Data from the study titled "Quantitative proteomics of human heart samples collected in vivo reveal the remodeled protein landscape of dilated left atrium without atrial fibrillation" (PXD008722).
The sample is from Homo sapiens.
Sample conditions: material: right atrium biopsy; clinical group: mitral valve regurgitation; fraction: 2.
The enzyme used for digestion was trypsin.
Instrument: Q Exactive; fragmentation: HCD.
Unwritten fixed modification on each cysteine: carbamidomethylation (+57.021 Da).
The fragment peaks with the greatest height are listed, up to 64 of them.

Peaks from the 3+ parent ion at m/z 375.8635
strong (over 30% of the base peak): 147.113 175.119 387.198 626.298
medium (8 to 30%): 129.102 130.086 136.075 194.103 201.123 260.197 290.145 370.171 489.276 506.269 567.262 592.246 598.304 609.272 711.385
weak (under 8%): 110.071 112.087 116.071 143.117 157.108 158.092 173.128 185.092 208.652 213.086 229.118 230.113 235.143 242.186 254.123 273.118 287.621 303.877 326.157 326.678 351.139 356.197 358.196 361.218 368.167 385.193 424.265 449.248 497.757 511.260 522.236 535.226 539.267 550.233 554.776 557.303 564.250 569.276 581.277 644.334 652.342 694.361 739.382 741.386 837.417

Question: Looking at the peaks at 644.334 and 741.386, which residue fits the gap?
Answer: That is a gap of 97.052, so it matches proline (P) (residue mass 97.053).

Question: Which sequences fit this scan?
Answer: NNRPSGIPDR
P(correct): 0.99

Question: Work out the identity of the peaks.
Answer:
112.087: immonium R-NH3
157.108: y1-H2O
158.092: y1-NH3
175.119: y1
185.092: int. PS
194.103: y3 2+
213.086: int. PD
273.118: y2-NH3
290.145: y2
368.167: b3-NH3
370.171: y3-NH3
385.193: b3
387.198: y3
449.248: y8 2+
497.757: y9-NH3 2+
506.269: y9 2+
557.303: y5
569.276: b5
598.304: a6
609.272: b6-NH3
626.298: b6
644.334: y6
711.385: a7
739.382: b7
741.386: y7

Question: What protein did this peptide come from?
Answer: Immunoglobulin lambda variable 3-19 (IGLV3-19, P01714), residues 70 to 79.

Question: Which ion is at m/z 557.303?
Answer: The peak at m/z 557.303 is y5: the last 5 residues (GIPDR), charge 1+.

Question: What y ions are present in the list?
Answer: y1, y2, y3, y5, y6, y7, y8 and y9.